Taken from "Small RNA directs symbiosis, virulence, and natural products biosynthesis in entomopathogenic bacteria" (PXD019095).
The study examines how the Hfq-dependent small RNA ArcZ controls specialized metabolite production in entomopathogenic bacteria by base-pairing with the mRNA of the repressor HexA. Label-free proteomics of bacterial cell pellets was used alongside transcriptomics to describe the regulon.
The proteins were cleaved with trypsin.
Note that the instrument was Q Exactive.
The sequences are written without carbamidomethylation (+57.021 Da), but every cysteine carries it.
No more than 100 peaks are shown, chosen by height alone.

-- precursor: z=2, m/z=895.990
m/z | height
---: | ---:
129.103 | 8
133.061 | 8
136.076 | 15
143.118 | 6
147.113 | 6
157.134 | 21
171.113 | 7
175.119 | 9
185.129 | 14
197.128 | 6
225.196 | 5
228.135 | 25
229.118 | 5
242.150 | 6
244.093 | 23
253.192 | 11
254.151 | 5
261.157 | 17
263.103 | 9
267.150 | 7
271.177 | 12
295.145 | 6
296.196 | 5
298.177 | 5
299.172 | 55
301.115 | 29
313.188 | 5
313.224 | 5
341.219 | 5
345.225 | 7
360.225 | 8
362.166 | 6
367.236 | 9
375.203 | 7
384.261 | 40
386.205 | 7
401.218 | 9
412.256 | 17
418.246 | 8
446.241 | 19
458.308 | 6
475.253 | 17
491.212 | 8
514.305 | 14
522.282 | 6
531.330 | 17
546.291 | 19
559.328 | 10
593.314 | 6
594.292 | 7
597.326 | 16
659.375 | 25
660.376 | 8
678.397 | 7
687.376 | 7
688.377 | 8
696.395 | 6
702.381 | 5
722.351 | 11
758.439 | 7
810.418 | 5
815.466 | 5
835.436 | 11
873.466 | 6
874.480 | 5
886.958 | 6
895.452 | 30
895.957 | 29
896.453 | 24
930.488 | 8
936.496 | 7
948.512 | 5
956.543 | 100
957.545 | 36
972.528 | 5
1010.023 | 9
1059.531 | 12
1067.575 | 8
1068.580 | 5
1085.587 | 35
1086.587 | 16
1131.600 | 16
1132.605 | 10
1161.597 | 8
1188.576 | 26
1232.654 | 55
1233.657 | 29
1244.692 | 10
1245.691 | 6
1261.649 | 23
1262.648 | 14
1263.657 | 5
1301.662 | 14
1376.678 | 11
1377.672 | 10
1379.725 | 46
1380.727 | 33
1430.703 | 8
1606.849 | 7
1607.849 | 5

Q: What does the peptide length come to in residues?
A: Length: 17 residues.

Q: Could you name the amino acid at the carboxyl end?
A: K, lysine.

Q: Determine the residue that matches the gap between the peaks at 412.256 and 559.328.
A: The interval measures 147.072 and matches phenylalanine (F), residue mass 147.068.

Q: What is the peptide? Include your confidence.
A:
* ALGGLFFEPTVLADVNK (confidence 99%)

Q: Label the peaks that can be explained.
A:
y(9): 956.54
b(4): 299.17
y(11): 1232.65
y(12): 1379.73
a(5): 384.26
y(9) M+1: 957.55
y(10): 1085.59
y(12) M+1: 1380.73
y(11) M+1: 1233.66
y(6): 659.38
LGG internal: 228.14
a(2): 157.13
y(5): 546.29
b(5): 412.26
a(6): 531.33
y(4): 475.25
y(2): 261.16
y(10) M+1: 1086.59
PTVLAD internal: 597.33
b(2): 185.13
a(4): 271.18
b(8): 835.44
b(6): 559.33
y(10)-H2O: 1067.58
y(6) M+1: 660.38
y(1)-H2O: 129.10
b(7)-H2O: 688.38
y(3): 360.23
LG internal: 171.11
GGLF internal: 375.20
y(7): 758.44
FF-CO internal: 267.15
y(15): 1606.85
LG-CO internal: 143.12
FF internal: 295.15
b(3): 242.15
y(1): 147.11
y(15) M+1: 1607.85
LGGL internal: 341.22
PTV internal: 298.18
y(10)-H2O M+1: 1068.58

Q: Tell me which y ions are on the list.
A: y1, y2, y3, y4, y5, y6, y7, y9, y10, y11, y12 and y15.

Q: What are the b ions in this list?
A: b2, b3, b4, b5, b6 and b8.